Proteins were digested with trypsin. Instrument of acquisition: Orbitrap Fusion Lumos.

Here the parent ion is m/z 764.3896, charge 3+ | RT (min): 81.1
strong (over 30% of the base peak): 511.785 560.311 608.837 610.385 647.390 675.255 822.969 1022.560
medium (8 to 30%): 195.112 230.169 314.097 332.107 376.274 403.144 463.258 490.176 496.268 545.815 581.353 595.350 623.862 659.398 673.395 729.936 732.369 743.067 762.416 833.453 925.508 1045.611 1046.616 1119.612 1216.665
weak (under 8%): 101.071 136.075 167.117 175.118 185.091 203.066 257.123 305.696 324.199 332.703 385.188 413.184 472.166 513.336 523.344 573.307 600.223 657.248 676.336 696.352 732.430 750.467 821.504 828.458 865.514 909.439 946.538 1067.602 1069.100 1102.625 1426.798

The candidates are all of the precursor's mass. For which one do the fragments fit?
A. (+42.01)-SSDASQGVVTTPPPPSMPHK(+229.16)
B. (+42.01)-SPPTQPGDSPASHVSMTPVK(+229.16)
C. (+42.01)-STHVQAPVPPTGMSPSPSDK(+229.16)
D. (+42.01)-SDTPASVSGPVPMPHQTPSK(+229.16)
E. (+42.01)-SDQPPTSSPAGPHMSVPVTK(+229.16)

Answer: A
Count the b and y ions that match: 17 for A, 1 for B, 2 for C, 1 for D and 1 for E.

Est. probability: 99%
Marked peaks:
511.785 y7^2
608.837 y9^2
560.311 y8^2
1022.560 y7
675.255 b7
610.385 y3
1119.612 y8
332.107 b3
376.274 y1
925.508 y6
403.144 b4
230.169 tag ion
314.097 b3-H2O
1216.665 y9
463.258 y6^2
195.112 internal-PP
490.176 b5
167.117 internal-PP-CO
305.696 y3^2
600.223 b6-H2O
185.091 internal-PS
203.066 internal-SD
828.458 y5
472.166 b5-H2O
513.336 y2
657.248 b7-H2O
413.184 internal-PPSM
101.071 immonium Q
Likely co-fragmented peptide: (+229.16)-DYK(+229.16)PQVGVIADPSSK(+229.16) (3+), giving y4 647.390, y5 762.416, y6 833.453, b3 865.514, y7 946.538, y8 1045.611, y9 1102.625, y12 1426.798